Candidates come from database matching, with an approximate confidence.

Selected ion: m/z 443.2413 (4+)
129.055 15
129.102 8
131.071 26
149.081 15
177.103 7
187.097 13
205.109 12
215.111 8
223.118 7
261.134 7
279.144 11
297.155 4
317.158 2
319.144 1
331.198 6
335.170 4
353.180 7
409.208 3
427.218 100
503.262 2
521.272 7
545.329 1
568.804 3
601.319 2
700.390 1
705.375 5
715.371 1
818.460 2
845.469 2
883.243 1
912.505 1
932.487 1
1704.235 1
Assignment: KTFSGIGFNLTEKEAK
Certainty: fairly high
Next best: none in contention
Calculated monoisotopic mass: 1768.9359 Da; Precursor mass error: +0.1 ppm; Share of listed intensity explained: 12%; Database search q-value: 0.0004; Source protein: Rhoptry-associated protein 1 (PF3D7_1410400, Q8ILZ1); Taxon: Plasmodium falciparum; Neutral mass: 1768.936 Da; Order taken from the database: K1-G5, G7-F8, T11-K16
What each peak is:
y1-H2O: 129.102
b5++: 261.134
b5-H2O: 503.262
b5: 521.272
y10++: 568.804
y6: 705.375
y7: 818.460
y8: 932.487

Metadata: The sample material stems from Plasmodium falciparum 3D7. The study identifies proteins associated with var virulence gene regulatory elements in Plasmodium falciparum by targeting a tagged, catalytically inactive Cas9 to var promoters or introns, cross-linking, and immunoprecipitating chromatin for label-free proteomics. A non-targeted dCas9 strain served as background control, with replicate immunoprecipitations per strain. Sample details: strain: 3D7. Cleaved with trypsin. Fragmentation: HCD; instrument: Q Exactive HF-X.